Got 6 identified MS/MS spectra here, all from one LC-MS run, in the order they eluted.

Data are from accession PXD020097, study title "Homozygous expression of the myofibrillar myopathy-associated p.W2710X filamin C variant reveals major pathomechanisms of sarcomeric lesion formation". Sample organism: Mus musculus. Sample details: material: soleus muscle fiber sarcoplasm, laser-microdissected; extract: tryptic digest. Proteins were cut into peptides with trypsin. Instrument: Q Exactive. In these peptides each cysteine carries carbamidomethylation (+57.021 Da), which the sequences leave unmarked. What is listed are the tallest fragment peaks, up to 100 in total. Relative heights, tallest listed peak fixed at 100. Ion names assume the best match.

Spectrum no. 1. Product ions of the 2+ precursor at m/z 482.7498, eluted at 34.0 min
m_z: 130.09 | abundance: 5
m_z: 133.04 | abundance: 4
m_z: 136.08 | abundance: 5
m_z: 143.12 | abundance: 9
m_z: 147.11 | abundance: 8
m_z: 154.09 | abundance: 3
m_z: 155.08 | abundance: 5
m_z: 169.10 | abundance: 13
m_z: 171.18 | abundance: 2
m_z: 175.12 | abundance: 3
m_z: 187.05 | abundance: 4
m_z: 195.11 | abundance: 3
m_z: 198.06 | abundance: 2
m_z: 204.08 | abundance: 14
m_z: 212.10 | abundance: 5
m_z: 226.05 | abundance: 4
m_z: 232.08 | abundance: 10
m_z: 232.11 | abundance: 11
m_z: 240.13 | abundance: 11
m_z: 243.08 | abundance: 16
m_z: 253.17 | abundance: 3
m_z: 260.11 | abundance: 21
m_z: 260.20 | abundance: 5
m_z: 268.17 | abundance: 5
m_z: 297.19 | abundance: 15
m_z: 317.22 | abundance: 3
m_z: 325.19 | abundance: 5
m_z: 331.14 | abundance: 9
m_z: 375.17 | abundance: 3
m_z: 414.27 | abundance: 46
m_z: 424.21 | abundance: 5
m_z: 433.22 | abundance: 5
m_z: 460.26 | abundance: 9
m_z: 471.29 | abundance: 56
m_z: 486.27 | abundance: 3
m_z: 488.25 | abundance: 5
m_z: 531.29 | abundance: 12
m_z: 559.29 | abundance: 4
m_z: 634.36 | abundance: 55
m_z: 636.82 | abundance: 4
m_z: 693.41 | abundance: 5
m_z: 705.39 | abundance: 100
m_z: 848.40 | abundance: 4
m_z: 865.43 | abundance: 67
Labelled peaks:
ion	m/z
y1+ +K	147.11
y2+ +L	260.20
y3+ +G	317.22
y4+ +P	414.27
y5+ +G	471.29
y6+ +Y	634.36
y7+ +A	705.39
y8+ +C	865.43
y8++	433.22
b2+ +VC	260.11
b3+ +A	331.14
y1-NH3+	130.09
y8-NH3+	848.40
a2+	232.11
int(GP)	155.08
int(CA-CO)	204.08
int(GPG)	212.10
int(CA)	232.08
int(PGL)	268.17
int(GPGL)	325.19
int(YGPG)	375.17
imm. C(cam)	133.04
imm. Y	136.08
ID: VCAYGPGLK, 99%

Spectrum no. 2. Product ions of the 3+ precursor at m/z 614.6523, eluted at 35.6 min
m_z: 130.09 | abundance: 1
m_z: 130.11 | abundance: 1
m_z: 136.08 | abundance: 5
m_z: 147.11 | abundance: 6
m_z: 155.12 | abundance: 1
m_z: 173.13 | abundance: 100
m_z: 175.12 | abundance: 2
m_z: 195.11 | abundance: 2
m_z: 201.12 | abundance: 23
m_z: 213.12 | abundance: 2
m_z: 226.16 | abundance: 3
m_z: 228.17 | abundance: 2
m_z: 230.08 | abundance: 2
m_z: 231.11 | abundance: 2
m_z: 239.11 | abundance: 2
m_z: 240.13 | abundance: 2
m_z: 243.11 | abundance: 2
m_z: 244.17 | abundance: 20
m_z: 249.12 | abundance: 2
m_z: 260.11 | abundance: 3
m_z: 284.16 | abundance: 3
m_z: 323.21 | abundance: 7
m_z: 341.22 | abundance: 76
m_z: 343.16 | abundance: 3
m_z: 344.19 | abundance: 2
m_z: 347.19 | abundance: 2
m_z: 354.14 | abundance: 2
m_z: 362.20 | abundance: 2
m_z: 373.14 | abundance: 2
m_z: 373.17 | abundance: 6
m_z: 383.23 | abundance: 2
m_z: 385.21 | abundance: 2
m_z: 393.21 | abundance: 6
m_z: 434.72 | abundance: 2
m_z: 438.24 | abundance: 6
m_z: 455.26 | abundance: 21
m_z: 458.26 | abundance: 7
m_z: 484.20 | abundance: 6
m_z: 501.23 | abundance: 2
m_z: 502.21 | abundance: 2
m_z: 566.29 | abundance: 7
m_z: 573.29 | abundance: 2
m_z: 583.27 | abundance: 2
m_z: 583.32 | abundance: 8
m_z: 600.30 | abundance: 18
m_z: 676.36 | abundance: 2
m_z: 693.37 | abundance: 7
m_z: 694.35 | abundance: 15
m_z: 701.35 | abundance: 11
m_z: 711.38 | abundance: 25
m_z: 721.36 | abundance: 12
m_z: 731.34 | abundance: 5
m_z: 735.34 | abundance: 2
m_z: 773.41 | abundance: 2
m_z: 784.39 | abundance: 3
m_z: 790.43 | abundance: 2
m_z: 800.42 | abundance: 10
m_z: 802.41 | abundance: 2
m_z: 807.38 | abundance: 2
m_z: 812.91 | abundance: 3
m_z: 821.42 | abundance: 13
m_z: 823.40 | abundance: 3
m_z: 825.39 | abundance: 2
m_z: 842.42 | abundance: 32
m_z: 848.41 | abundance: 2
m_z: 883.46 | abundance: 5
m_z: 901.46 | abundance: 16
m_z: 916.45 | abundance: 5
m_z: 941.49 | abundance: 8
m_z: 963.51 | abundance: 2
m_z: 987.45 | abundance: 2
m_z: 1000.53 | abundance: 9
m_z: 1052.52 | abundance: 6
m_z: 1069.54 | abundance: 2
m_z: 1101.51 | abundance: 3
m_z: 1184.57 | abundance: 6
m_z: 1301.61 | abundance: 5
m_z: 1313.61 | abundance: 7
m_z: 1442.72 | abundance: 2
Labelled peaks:
ion	m/z
y1+ +K	147.11
y2+ +P	244.17
y3+ +P	341.22
y4+ +N	455.26
y5+ +Q	583.32
y6+ +Q	711.38
y7+ +M	842.42
y8+ +V	941.49
y9+ +Q	1069.54
y10+ +D	1184.57
y11+ +E	1313.61
y12++ +K	721.36
y14++ +TV	821.42
b2+ +TV	201.12
b7+	773.41
b8+ +Q	901.46
b9+ +V	1000.53
b10++ +M	566.29
b12++ +QQ	694.35
y1-NH3+	130.09
y2-H2O+	226.16
y3-H2O+	323.21
y4-NH3+	438.24
y7-NH3+	825.39
y9-NH3+	1052.52
y14-NH3++	812.91
b3-H2O+	284.16
b4-H2O+	383.23
b8-H2O+	883.46
a2+	173.13
int(PP)	195.11
int(VK)	228.17
int(QN)	243.11
int(MQ)	260.11
int(DQV)	343.16
int(EDQ)	373.14
int(KED)	373.17
int(TVKE)	458.26
int(KEDQ)	501.23
int(MQQN)	502.21
ID: TVTVKEDQVMQQNPPK, 99%

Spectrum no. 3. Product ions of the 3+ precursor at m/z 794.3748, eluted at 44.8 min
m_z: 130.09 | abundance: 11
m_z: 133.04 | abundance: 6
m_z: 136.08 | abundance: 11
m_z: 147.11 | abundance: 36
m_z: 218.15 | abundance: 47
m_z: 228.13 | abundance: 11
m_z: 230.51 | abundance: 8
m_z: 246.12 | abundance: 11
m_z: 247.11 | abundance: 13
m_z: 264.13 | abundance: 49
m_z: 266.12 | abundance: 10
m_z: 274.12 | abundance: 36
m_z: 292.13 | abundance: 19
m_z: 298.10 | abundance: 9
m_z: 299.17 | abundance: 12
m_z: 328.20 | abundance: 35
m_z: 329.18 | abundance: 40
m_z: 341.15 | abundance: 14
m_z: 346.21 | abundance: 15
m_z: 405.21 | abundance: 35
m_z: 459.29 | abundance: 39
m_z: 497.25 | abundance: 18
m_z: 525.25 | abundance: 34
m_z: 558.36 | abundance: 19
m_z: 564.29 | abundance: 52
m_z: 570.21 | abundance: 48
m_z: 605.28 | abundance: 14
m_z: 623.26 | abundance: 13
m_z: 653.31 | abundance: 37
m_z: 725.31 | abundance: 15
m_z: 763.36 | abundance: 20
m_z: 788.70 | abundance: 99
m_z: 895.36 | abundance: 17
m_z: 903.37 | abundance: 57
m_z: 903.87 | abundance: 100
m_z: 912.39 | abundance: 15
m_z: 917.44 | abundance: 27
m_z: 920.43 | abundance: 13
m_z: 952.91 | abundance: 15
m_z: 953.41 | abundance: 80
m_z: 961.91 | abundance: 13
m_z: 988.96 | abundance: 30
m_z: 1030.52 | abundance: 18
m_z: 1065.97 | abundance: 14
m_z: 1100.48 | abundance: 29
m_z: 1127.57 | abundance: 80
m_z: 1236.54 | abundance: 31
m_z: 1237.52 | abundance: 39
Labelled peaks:
ion	m/z
y1+ +K	147.11
y2+ +A	218.15
y3+ +Q	346.21
y4+ +I	459.29
y5+ +V	558.36
y9+	1030.52
y10+ +P	1127.57
y10++	564.29
y13++ +TCH	763.36
y15++ +QW	920.43
y16++ +H	988.96
b2+ +QY	292.13
b3+ +L	405.21
b15++	961.91
y1-NH3+	130.09
y3-H2O+	328.20
y3-NH3+	329.18
b2-H2O+	274.12
b4-NH3+	525.25
b5-NH3+	653.31
b9-H2O+	1236.54
b9-NH3+	1237.52
b11-NH3++	725.31
b14-H2O++	903.37
b14-NH3++	903.87
b15-H2O++	952.91
b15-NH3++	953.41
a2+	264.13
precursor-NH3+++	788.70
int(HQ)	266.12
int(CH)	298.10
int(PDQ)	341.15
int(PDQND)	570.21
imm. C(cam)	133.04
imm. Y	136.08
ID: QYLHQWTCHPDQNDVIQAK, 99%

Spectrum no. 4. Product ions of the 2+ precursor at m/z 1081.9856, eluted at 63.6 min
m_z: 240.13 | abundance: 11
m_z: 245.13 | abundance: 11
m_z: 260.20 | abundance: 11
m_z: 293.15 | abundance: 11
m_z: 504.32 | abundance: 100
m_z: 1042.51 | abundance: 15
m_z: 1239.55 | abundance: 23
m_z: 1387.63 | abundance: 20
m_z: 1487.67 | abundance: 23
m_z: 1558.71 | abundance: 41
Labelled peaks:
ion	m/z
y2+ +IK	260.20
y4+ +PF	504.32
y10+	1239.55
y12+ +TF	1487.67
y13+ +A	1558.71
b2-H2O+	240.13
int(PF)	245.13
ID: EKDTMATFECETSEPFIK, 90%

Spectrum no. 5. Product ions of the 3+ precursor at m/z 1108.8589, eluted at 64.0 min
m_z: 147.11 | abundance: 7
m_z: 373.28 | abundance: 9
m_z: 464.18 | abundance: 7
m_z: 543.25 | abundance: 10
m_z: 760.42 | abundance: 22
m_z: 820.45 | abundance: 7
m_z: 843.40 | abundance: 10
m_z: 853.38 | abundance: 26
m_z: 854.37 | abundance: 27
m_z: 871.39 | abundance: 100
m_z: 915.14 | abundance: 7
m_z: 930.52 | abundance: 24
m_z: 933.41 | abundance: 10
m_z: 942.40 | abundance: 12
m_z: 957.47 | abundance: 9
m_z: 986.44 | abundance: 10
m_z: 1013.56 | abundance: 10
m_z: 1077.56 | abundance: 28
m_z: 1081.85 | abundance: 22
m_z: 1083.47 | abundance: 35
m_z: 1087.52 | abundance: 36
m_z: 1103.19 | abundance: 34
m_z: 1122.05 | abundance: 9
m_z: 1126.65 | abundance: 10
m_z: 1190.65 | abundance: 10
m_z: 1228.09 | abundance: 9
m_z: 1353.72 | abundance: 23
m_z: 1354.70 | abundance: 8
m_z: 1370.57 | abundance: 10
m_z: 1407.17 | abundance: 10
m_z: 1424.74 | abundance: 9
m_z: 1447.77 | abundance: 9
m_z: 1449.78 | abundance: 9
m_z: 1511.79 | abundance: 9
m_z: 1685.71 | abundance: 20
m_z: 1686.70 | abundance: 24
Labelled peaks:
ion	m/z
y1+ +K	147.11
y3+ +LL	373.28
y7+	760.42
y9+ +GL	930.52
y10+ +M(+15.99)	1077.56
y11+ +L	1190.65
y12+ +Y	1353.72
y13+ +A	1424.74
y14+ +S	1511.79
y15++ +K	820.45
b4+	543.25
b7+ +QAE	871.39
b9+ +PD	1083.47
b12+ +GTE	1370.57
b15+ +EAD	1685.71
b18++ +KSA	986.44
y10-CH4SO+	1013.56
y11-CH4SO+	1126.65
y14-CH4SO+	1447.77
b7-H2O+	853.38
b7-NH3+	854.37
b17-NH3++	942.40
a7+	843.40
precursor-CH4SO+++	1087.52
precursor-NH3+++	1103.19
ID: QREEQAEPDGTEEADKSAYLM(+15.99)GLNSADLLK, 90%

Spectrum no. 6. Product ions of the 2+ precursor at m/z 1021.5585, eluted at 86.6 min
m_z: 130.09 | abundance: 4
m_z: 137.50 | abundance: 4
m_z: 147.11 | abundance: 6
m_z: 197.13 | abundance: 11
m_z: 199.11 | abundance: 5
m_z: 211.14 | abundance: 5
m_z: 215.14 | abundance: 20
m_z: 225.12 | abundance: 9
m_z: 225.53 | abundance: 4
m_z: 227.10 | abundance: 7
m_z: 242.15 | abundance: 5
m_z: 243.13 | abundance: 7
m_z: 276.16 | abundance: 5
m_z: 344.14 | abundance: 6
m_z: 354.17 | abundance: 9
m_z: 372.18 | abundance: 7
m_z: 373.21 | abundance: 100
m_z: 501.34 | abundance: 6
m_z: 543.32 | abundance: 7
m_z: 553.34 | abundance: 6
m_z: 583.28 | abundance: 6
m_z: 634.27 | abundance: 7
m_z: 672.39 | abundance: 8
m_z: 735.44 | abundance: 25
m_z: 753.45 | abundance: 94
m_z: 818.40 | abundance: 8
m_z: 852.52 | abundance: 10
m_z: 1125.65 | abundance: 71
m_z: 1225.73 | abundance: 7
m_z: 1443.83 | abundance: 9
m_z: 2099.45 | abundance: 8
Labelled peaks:
ion	m/z
y1+ +K	147.11
y2+ +E	276.16
y3+ +P	373.21
y6+ +VTV	672.39
y10+	1125.65
b2+ +EI	243.13
b3+ +E	372.18
b7+	818.40
y1-NH3+	130.09
b2-H2O+	225.12
b3-H2O+	354.17
a2+	215.14
int(VP)	197.13
int(PE-CO)	199.11
int(PL)	211.14
int(PE)	227.10
int(PLKDV)	553.34
ID: EIELDFAVPLKDVTVPEK, 90%